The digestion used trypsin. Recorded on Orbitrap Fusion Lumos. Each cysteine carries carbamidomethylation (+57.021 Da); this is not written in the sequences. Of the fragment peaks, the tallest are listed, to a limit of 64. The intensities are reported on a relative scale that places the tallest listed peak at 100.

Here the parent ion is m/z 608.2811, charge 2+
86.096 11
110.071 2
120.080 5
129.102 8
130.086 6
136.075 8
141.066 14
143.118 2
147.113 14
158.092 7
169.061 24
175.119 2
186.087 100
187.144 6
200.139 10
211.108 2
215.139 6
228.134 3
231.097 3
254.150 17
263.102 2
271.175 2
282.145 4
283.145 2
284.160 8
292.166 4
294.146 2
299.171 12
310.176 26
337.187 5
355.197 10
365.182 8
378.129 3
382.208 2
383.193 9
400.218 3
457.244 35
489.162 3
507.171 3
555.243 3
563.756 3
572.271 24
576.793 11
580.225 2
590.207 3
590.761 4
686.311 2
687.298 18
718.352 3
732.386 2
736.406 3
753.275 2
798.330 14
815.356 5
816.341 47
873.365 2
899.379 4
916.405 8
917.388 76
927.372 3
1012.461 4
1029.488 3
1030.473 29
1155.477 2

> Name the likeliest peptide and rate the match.
ANLTEDN(deam)FYK 0.99

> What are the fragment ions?
147.11 y1 +K | 310.18 y2 +Y | 457.24 y3 +F | 572.27 y4 +N(deam) | 687.30 y5 +D | 816.34 y6 +E | 917.39 y7 +T | 1030.47 y8 +L | 186.09 b2 +AN | 299.17 b3 +L | 400.22 b4 +T | 129.10 y1-H2O | 130.09 y1-NH3 | 292.17 y2-H2O | 555.24 y4-NH3 | 798.33 y6-H2O | 899.38 y7-H2O | 1012.46 y8-H2O | 563.76 y9-H2O++ | 169.06 b2-NH3 | 282.15 b3-NH3 | 382.21 b4-H2O | 383.19 b4-NH3 | 158.09 a2 | 271.18 a3 | 187.14 internal-LT-CO | 200.14 internal-NL-CO | 215.14 internal-LT | 228.13 internal-NL | 231.10 internal-TE | 263.10 internal-N(deam)F | 378.13 internal-DN(deam)F | 507.17 internal-EDN(deam)F | 86.10 Imm-L/I | 120.08 Imm-F | 136.08 Imm-Y

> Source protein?
Tetratricopeptide repeat protein (CUC04_04770, A0A2G9IG65), residues 198 to 207 (other genes whose proteins hold it: 9).

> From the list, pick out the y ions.
y1, y2, y3, y4, y5, y6, y7 and y8.